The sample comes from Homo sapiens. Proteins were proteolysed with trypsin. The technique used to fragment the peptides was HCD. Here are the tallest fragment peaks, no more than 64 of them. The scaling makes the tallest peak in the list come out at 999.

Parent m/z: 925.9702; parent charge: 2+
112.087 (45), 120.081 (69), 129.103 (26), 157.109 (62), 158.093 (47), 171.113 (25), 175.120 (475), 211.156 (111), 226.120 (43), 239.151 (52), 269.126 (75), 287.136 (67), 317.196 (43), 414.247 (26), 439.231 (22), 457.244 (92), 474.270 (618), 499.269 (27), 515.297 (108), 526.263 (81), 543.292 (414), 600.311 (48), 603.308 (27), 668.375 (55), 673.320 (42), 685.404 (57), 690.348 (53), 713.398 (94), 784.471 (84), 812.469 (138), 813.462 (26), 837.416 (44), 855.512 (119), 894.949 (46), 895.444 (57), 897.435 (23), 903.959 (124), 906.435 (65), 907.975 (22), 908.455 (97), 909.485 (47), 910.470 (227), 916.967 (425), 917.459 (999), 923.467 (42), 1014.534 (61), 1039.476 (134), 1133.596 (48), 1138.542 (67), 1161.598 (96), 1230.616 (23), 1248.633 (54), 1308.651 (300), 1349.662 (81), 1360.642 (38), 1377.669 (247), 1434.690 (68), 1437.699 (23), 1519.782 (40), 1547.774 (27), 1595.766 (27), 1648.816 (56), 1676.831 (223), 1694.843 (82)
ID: RVGTEGLVDSFSQ(deam)GLER (0.99)
PTMs: deamidation on Q13; Calculated monoisotopic mass: 1849.9170 Da; Precursor mass error: +4.8 ppm; Share of listed intensity explained: 85%; Cleavages seen: 14 of 16; Observed mass: 1849.926 Da
Fragment annotation: 175.120 = y(1), 474.270 = y(4), 603.308 = y(5), 690.348 = y(6), 837.416 = y(7), 1039.476 = y(9), 1138.542 = y(10), 1308.651 = y(12), 1437.699 = y(13), 1595.766 = y(15), 1694.843 = y(16), 414.247 = b(4), 543.292 = b(5), 600.311 = b(6), 713.398 = b(7), 812.469 = b(8), 1014.534 = b(10), 1161.598 = b(11), 1248.633 = b(12), 1377.669 = b(13), 1434.690 = b(14), 1547.774 = b(15), 1676.831 = b(16), 157.109 = y(1)-18, 158.093 = y(1)-17, 287.136 = y(2)-17, 457.244 = y(4)-17, 673.320 = y(6)-17, 906.435 = y(8)-18, 239.151 = b(2)-17, 526.263 = b(5)-17, 909.485 = b(9)-18, 910.470 = b(9)-17, 1230.616 = b(12)-18, 1360.642 = b(13)-17, 515.297 = a(5), 685.404 = a(7), 784.471 = a(8), 1133.596 = a(11), 1519.782 = a(15), 916.967 = parent-18^2, 917.459 = parent-17^2, 171.113 = internal-GL, 112.087 = R-17 immonium, 120.081 = F immonium